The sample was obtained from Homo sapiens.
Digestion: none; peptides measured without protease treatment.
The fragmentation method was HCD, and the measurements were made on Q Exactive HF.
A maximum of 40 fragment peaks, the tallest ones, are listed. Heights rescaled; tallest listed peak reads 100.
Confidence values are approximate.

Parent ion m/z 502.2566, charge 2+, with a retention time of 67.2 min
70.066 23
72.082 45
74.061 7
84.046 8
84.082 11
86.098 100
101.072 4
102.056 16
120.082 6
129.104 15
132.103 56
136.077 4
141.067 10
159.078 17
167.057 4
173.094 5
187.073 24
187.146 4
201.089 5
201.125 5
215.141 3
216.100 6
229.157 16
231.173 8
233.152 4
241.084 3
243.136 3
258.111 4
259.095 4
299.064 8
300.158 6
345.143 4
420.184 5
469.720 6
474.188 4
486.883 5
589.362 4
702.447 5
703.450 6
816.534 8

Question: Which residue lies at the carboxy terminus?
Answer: Leucine or isoleucine (L/I)

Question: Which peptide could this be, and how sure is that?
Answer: GEISQEEVL
ID confidence: 0.98

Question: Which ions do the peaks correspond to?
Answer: 72.082 (imm V); 84.046 (imm E-H2O); 86.098 (imm L/I); 101.072 (imm Q); 102.056 (imm E); 132.103 (y1+); 159.078 (a2+); 187.073 (b2+); 201.125 (int. IS); 215.141 (int. EI-CO); 216.100 (int. SQ); 231.173 (y2+); 241.084 (int. EE-H2O); 243.136 (int. EI); 258.111 (int. QE); 259.095 (int. EE); 300.158 (b3+); 345.143 (int. SQE); 474.188 (int. SQEE)

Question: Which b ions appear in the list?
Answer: b2 and b3.

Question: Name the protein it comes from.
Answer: Cyclin-F (CCNF, P41002), residues 523 to 531.

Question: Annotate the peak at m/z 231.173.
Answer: At m/z 231.173 the ion is y2+, which denotes the last 2 residues (VL), charge 1+.